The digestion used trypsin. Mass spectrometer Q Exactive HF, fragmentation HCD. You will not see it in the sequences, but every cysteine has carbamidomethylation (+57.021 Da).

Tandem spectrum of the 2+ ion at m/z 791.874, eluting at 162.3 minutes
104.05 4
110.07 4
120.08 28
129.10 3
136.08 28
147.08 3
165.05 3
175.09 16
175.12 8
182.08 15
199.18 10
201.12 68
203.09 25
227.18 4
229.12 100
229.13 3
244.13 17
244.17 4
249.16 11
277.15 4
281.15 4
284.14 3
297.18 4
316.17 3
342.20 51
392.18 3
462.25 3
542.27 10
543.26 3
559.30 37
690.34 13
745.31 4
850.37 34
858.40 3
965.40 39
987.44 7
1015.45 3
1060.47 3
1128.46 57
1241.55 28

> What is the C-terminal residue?
Residue: arginine (R).

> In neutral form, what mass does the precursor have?
1581.733 Da, found by subtracting 1.00728 from the m/z and multiplying the difference by 2.

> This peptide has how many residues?
It has 12 residues.

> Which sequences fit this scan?
DLLLYDCMPWTR
How sure: 0.99
Close rivals: none in contention

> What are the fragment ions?
m/z 104.05: Imm-M
m/z 136.08: Imm-Y
m/z 175.12: y1
m/z 199.18: internal LL-CO
m/z 201.12: a2
m/z 227.18: internal LL
m/z 229.12: b2
m/z 249.16: internal LY-CO
m/z 277.15: internal LY
m/z 284.14: internal PW
m/z 342.20: b3
m/z 392.18: internal LYD
m/z 462.25: y3
m/z 542.27: y4-NH3
m/z 559.30: y4
m/z 690.34: y5
m/z 850.37: y6
m/z 965.40: y7
m/z 1128.46: y8
m/z 1241.55: y9

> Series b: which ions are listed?
b2 and b3.

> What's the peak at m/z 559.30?
The ion y4 gives the peak at m/z 559.30; it corresponds to the last 4 residues (PWTR), charge 1+.